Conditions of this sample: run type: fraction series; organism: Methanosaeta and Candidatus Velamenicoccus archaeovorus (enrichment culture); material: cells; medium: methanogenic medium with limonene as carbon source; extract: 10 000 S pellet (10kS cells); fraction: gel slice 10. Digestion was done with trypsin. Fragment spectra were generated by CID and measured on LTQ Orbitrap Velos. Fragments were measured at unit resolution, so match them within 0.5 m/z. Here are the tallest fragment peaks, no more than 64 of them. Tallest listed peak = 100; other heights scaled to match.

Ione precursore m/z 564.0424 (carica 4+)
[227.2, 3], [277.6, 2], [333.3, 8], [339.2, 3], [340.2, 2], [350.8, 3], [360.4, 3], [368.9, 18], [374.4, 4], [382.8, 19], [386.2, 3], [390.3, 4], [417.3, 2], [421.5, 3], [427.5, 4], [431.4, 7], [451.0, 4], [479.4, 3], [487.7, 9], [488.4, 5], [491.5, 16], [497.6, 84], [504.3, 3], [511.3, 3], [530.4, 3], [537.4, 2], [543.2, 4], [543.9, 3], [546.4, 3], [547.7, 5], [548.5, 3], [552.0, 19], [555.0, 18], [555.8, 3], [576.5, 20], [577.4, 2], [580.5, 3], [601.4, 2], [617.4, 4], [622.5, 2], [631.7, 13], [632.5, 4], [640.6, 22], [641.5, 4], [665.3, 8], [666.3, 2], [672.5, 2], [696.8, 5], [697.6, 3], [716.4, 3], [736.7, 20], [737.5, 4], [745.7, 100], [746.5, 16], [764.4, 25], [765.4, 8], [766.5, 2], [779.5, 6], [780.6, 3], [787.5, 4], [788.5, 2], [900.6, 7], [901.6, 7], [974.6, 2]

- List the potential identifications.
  {"KNM(ox)M(ox)QVPLQGTTIPHDVVGR": "99%"}

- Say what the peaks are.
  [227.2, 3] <unassigned>, [277.6, 2] <unassigned>, [333.3, 8] <unassigned>, [339.2, 3] <unassigned>, [340.2, 2] <unassigned>, [350.8, 3] <unassigned>, [360.4, 3] <unassigned>, [368.9, 18] <unassigned>, [374.4, 4] <unassigned>, [382.8, 19] <b6^2>, [386.2, 3] <unassigned>, [390.3, 4] <unassigned>, [417.3, 2] <unassigned>, [421.5, 3] <unassigned>, [427.5, 4] <unassigned>, [431.4, 7] <unassigned>, [451.0, 4] <unassigned>, [479.4, 3] <unassigned>, [487.7, 9] <b8^2>, [488.4, 5] <unassigned>, [491.5, 16] <y14-H2O^3>, [497.6, 84] <y14^3 or y9^2>, [504.3, 3] <unassigned>, [511.3, 3] <unassigned>, [530.4, 3] <unassigned>, [537.4, 2] <unassigned>, [543.2, 4] <unassigned>, [543.9, 3] <unassigned>, [546.4, 3] <unassigned>, [547.7, 5] <unassigned>, [548.5, 3] <unassigned>, [552.0, 19] <b9^2>, [555.0, 18] <unassigned>, [555.8, 3] <unassigned>, [576.5, 20] <y11^2>, [577.4, 2] <unassigned>, [580.5, 3] <b10^2>, [601.4, 2] <unassigned>, [617.4, 4] <unassigned>, [622.5, 2] <unassigned>, [631.7, 13] <y12-H2O^2 or y12-NH3^2>, [632.5, 4] <unassigned>, [640.6, 22] <y12^2>, [641.5, 4] <unassigned>, [665.3, 8] <b5>, [666.3, 2] <b5 13C>, [672.5, 2] <unassigned>, [696.8, 5] <unassigned>, [697.6, 3] <unassigned>, [716.4, 3] <unassigned>, [736.7, 20] <y14-H2O^2>, [737.5, 4] <unassigned>, [745.7, 100] <y14^2>, [746.5, 16] <unassigned>, [764.4, 25] <b6>, [765.4, 8] <b6 13C>, [766.5, 2] <unassigned>, [779.5, 6] <y7>, [780.6, 3] <y7 13C>, [787.5, 4] <unassigned>, [788.5, 2] <unassigned>, [900.6, 7] <unassigned>, [901.6, 7] <unassigned>, [974.6, 2] <b8>

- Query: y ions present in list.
  y7, y11, y12 and y14.

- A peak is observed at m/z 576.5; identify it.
  m/z 576.5 is labelled y11^2, which refers to the last 11 residues (GTTIPHDVVGR), charge 2+.

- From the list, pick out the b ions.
  b5, b6, b8, b9 and b10.